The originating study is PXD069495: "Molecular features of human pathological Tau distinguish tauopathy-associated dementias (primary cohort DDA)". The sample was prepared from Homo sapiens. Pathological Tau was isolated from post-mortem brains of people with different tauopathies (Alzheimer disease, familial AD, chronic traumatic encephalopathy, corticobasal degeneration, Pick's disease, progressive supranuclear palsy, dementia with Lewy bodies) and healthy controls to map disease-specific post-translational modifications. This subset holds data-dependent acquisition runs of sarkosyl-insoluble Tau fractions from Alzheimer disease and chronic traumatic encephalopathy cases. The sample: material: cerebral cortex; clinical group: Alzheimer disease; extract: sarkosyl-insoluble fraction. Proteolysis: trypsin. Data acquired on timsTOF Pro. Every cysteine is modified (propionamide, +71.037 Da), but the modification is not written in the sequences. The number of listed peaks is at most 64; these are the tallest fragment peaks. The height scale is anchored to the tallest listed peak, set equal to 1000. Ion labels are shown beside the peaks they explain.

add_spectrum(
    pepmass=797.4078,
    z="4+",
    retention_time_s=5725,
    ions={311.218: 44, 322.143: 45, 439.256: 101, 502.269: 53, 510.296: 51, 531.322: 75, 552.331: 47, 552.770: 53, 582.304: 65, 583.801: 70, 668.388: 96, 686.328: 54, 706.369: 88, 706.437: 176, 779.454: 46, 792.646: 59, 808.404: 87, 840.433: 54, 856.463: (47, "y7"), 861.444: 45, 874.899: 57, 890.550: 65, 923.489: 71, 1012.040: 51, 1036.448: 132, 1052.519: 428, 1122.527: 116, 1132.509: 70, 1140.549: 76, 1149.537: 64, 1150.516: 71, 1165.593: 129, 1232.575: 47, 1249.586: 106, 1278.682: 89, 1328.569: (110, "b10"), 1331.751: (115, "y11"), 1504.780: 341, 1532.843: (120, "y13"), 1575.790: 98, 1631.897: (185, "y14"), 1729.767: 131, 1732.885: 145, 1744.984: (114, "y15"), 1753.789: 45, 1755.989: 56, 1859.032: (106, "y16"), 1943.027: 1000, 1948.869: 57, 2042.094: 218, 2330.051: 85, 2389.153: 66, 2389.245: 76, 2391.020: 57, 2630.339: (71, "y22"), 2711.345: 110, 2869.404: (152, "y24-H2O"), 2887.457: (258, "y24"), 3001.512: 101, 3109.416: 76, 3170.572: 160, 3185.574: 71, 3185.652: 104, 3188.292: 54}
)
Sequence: WIQEHPECAYNLVNSPHLKPAWVLDR
Reliability: highly likely, 90%
Close rivals: none
Mods: only the fixed ones | Formula: C146H216N40O39S | Theoretical neutral mass: 3185.5869 Da | Mass error: +4.8 ppm | Backbone bonds with an ion: 8 of 25 | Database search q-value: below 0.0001 | Protein: Glycogen debranching enzyme (AGL, P35573) | Protein positions: 227-252 | Neutral mass: 3185.602 Da | Order not shown by the fragments: W1-I2, Q3-E4, H5-Y10, N14-S15, P16-K19, P20-R26